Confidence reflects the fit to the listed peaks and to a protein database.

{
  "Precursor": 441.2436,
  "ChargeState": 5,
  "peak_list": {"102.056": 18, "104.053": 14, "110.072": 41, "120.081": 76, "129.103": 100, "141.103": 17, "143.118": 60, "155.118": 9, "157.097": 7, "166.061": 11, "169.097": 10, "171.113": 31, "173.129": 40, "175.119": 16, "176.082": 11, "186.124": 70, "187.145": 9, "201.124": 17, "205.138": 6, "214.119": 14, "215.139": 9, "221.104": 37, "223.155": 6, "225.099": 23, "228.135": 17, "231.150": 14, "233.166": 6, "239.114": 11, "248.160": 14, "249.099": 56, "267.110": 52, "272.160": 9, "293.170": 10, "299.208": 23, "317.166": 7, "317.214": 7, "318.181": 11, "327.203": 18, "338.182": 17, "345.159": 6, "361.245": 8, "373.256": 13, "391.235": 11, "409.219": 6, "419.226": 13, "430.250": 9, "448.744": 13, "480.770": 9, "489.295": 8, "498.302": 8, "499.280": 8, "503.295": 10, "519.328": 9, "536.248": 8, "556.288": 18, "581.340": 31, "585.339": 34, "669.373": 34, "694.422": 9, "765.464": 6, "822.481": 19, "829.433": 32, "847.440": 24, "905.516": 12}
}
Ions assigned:
ion	m/z
y2	248.160
y3	361.245
y4	498.302
y5	585.339
y5(2+)	293.170
b2	267.110
b7	847.440
b8(2+)	480.770
y1-18	129.103
y8-18(2+)	448.744
y13-18(2+)	669.373
b2-18	249.099
b7-18	829.433
a1	102.056
a2	239.114
internal ISH	338.182
internal PVRID	581.340
internal PVRIDI	694.422
Imm-H	110.072
Sequences that fit: {"EHPVRIDIAGTVESISHITK": 0.90}
Modified residues: none | Calculated mass: 2201.1804 Da | Cleavages seen: 7 of 19 | Source protein: Uncharacterized zinc protease YmfH (ymfH, O31766) | Taxon: Bacillus subtilis | Neutral mass: 2201.182 Da | Stretches of unproven order: E1-H2, P3-D7, A9-I15, T19-K20

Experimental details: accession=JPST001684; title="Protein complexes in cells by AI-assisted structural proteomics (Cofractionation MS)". Taxonomy: Bacillus subtilis subsp. subtilis str. 168. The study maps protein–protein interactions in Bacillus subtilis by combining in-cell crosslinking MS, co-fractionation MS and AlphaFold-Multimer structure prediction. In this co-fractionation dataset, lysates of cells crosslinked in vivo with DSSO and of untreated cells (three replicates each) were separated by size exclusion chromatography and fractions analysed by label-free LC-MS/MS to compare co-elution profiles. Sample details: strain: 168. Enzymatic digestion was performed using trypsin. Measurements were performed with Q Exactive as the instrument.